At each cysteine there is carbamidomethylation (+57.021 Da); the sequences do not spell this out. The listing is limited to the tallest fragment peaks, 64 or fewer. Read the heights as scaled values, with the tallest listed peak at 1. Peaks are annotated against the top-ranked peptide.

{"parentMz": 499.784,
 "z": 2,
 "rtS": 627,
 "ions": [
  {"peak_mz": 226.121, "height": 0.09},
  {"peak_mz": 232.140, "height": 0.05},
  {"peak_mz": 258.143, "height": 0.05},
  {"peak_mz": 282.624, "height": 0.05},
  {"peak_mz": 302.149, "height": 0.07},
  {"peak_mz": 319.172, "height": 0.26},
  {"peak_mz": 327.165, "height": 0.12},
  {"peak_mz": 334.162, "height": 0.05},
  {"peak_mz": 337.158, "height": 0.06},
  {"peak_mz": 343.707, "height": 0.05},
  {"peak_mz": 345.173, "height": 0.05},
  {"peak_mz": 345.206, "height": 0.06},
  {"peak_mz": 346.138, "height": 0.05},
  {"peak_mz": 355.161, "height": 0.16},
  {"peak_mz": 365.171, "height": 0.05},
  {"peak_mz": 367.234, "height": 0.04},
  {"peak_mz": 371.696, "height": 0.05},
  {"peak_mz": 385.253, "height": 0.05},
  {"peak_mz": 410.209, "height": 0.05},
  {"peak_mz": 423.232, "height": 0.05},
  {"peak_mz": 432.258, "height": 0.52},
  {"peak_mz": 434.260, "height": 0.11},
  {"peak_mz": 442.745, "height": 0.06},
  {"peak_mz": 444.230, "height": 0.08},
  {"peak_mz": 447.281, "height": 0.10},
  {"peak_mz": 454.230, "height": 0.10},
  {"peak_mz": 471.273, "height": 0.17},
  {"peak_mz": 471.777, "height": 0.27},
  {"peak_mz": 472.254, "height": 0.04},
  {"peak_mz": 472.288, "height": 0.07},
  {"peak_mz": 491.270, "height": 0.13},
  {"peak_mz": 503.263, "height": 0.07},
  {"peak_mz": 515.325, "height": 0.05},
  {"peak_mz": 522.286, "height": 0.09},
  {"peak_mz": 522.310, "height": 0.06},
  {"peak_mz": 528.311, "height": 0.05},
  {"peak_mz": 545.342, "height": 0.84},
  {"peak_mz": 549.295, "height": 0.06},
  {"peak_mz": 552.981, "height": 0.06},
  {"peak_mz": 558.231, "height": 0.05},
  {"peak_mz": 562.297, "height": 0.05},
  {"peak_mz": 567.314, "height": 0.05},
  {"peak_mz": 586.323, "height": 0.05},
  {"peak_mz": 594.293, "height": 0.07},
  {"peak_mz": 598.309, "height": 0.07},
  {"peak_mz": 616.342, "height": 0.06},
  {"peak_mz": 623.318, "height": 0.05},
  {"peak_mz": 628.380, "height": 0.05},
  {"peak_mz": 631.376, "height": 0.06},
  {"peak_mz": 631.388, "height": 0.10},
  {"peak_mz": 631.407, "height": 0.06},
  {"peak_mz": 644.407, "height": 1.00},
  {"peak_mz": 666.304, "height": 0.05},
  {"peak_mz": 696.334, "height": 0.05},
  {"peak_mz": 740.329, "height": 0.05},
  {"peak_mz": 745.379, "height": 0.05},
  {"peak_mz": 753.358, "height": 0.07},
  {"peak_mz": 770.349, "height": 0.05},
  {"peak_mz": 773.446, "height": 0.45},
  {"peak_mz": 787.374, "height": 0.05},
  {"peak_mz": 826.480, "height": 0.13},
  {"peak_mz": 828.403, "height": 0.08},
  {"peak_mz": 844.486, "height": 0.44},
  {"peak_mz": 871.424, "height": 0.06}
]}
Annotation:
  232.140 y2 +GR
  319.172 y3 +S
  432.258 y4 +L
  545.342 y5 +L
  644.407 y6 +V
  773.446 y7 +E
  844.486 y8 +A
  471.273 y9^2 +P
  226.121 b3 +GPA
  355.161 b4 +E
  454.230 b5 +V
  567.314 b6 +L
  302.149 y3-NH3
  528.311 y5-NH3
  826.480 y8-H2O
  549.295 b6-H2O
  327.165 a4
  491.270 precursor-NH3^2
  258.143 LSG internal
Peptide: GPAEVLLSGR (high)
Modified residues: none
Molecular formula: C43H75N13O14
Calculated monoisotopic mass: 997.5556 Da
Explained intensity: 62%
Protein: Beta-xylanase (Cthe_0912, A3DDW7)
Residues: 584-593
Protein's organism: Acetivibrio thermocellus
Residues whose order the peaks leave open: G9-R10

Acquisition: Species: Acetivibrio thermocellus DSM 2360. The proteins were cleaved with trypsin. Acquired on timsTOF HT.